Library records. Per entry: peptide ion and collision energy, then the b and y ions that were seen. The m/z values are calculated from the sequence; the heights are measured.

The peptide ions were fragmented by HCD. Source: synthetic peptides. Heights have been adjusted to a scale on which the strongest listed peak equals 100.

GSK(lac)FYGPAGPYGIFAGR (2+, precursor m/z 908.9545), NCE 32
145.061	1	b2
175.119	37	y1
232.140	17	y2
303.178	18	y3
345.177	59	b3
440.737	1	y8(2+)
450.246	27	y4
469.248	5	y9(2+)
492.245	11	b4
553.293	17	y11(2+)
563.330	3	y5
581.804	11	y12(2+)
599.282	2	b11(2+)
620.352	12	y6
655.309	4	b5
663.336	12	y13(2+)
684.335	6	b13(2+)
783.415	1	y7
809.383	4	b7
880.468	37	y8
937.441	11	b9
937.489	20	y9
1008.526	13	y10
1105.579	68	y11
1162.600	100	y12
1325.664	53	y13
1472.732	11	y14

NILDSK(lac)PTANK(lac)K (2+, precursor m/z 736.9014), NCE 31
147.113	100	y1
228.134	64	b2
341.218	26	b3
347.229	18	y2
461.272	21	y3
471.251	11	b8(2+)
509.282	19	y8(2+)
543.277	8	b5
623.338	26	y10(2+)
633.357	1	y5
730.409	71	y6
930.525	5	y7
1017.557	32	y8
1132.584	40	y9
1245.668	21	y10

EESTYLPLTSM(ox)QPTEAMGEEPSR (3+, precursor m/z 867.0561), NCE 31
175.119	60	y1
259.092	62	b2
262.151	11	y2
346.124	32	b3
359.204	50	y3
447.172	14	b4
488.246	29	y4
602.269	15	y11(2+)
610.235	13	b5
617.289	7	y5
666.298	20	y12(2+)
674.310	93	y6
723.320	27	b6
739.816	14	y13(2+)
805.351	48	y7
876.388	31	y8
890.398	2	y16(2+)
938.924	47	y17(2+)
995.466	10	y18(2+)
1005.431	7	y9
1106.478	15	y10
1121.536	11	b10
1203.531	100	y11
1235.559	5	y22(2+)
1331.590	16	y12
1396.630	2	b12
1565.657	2	y14
1666.705	12	y15
1779.789	3	y16
1876.842	2	y17

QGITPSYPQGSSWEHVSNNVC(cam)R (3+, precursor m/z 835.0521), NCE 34
168.078	17	y2(2+)
175.119	37	y1
186.087	31	b2
299.171	30	b3
335.150	5	y2
400.219	6	b4
434.218	3	y3
493.235	8	y8(2+)
548.261	3	y4
662.304	9	y5
749.336	62	y6
766.339	13	y13(2+)
830.368	5	y14(2+)
848.404	34	y7
878.895	100	y15(2+)
960.426	12	y16(2+)
985.463	42	y8
1003.942	7	y17(2+)
1052.469	28	y18(2+)
1102.993	3	y19(2+)
1114.506	21	y9
1116.532	3	b11
1300.585	12	y10
1387.617	14	y11
1389.643	3	b13
1474.649	6	y12
1531.671	19	y13
1659.729	8	y14
1756.782	20	y15

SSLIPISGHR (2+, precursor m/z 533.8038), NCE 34
175.071	2	b2
175.119	13	y1
288.155	19	b3
333.688	11	y6(2+)
369.199	1	y3
390.230	1	y7(2+)
401.239	2	b4
456.231	8	y4
490.288	1	y9(2+)
569.315	3	y5
666.368	100	y6
755.430	3	b8
779.452	6	y7
892.536	1	y8

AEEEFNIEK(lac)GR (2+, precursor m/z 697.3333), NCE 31
175.119	36	y1
201.087	93	b2
232.140	40	y2
330.130	33	b3
337.695	3	y5(2+)
394.717	1	y6(2+)
432.257	35	y3
459.172	24	b4
468.251	5	y7(2+)
561.299	76	y4
581.767	2	b9(2+)
597.293	1	y9(2+)
606.241	6	b5
610.278	1	b10(2+)
674.383	46	y5
720.284	3	b6
788.426	100	y6
833.368	7	b7
935.495	83	y7
1064.537	37	y8
1193.580	35	y9

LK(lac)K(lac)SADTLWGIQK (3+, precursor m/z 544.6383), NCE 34
147.113	21	y1
275.171	19	y2
314.207	27	b2
388.255	9	y3
444.737	14	b7(2+)
445.277	59	y4
514.324	26	b3
601.356	13	b4
631.356	100	y5
672.393	5	b5
744.440	13	y6
787.420	10	b6
845.488	7	y7
888.467	10	b7
960.515	4	y8

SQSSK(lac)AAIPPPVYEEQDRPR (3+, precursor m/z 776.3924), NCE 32
175.119	12	y1
214.640	2	y3(2+)
216.098	25	b2
272.172	18	y2
303.130	9	b3
390.162	1	b4
428.273	20	y3
520.275	1	b10(2+)
590.278	1	b5
596.291	1	y9(2+)
644.818	2	y10(2+)
661.315	3	b6
693.344	12	y11(2+)
732.352	2	b7
741.870	100	y12(2+)
798.412	15	y13(2+)
800.401	1	y6
833.931	13	y14(2+)
845.436	1	b8
869.450	38	y15(2+)
929.444	1	y7
969.508	10	y16(2+)
1013.024	16	y17(2+)
1039.542	1	b10
1056.540	13	y18(2+)
1092.507	1	y8
1120.569	1	y19(2+)
1288.628	2	y10
1385.681	1	y11
1482.734	3	y12

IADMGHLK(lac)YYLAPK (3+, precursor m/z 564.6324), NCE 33
147.113	16	y1
185.128	17	b2
244.166	100	y2
300.155	5	b3
315.203	24	y3
428.287	5	y4
591.350	5	y5
602.840	12	y9(2+)
625.276	12	b6
631.351	10	y10(2+)
632.805	1	b10(2+)
696.871	14	y11(2+)
754.384	16	y12(2+)
773.392	2	b13(2+)
789.903	32	y13(2+)
938.476	2	b8
954.529	15	y7
1067.614	16	y8
1101.540	2	b9
1204.672	3	y9
1261.694	4	y10
1264.603	19	b10

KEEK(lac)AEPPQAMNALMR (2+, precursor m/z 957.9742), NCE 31
175.119	27	y1
258.145	10	b2
387.187	6	b3
419.243	4	y3
490.281	5	y4
516.260	1	y9(2+)
564.786	5	y10(2+)
587.304	18	b4
590.796	3	b10(2+)
604.324	7	y5
656.316	2	b11(2+)
658.341	15	b5
735.364	1	y6
748.856	5	b13(2+)
787.383	40	b6
806.401	2	y7
934.460	1	y8
1031.512	11	y9
1128.565	100	y10
1257.608	12	y11
1328.645	11	y12
1496.705	2	b13
1528.761	4	y13

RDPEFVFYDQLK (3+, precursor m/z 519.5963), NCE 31
147.113	24	y1
249.619	3	b4(2+)
260.197	8	y2
272.135	15	b2
369.188	10	b3
372.687	2	b6(2+)
388.255	9	y3
446.222	5	b7(2+)
456.745	1	y7(2+)
498.231	80	b4
503.282	46	y4
527.753	1	b8(2+)
585.267	1	b9(2+)
643.327	12	y10(2+)
645.299	100	b5
649.296	7	b10(2+)
666.346	59	y5
744.367	38	b6
813.414	55	y6
891.436	6	b7
912.483	8	y7
1059.551	4	y8

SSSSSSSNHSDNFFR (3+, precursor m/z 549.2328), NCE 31
175.071	79	b2
175.119	52	y1
322.187	31	y2
461.712	17	y7(2+)
469.256	2	y3
518.733	8	y8(2+)
562.249	19	y9(2+)
583.299	27	y4
605.765	23	y10(2+)
610.231	1	b7
649.281	62	y11(2+)
692.797	88	y12(2+)
698.326	14	y5
736.313	100	y13(2+)
779.829	7	y14(2+)
785.358	53	y6
922.417	27	y7
1036.459	13	y8
1123.492	6	y9
1210.524	7	y10
1297.556	4	y11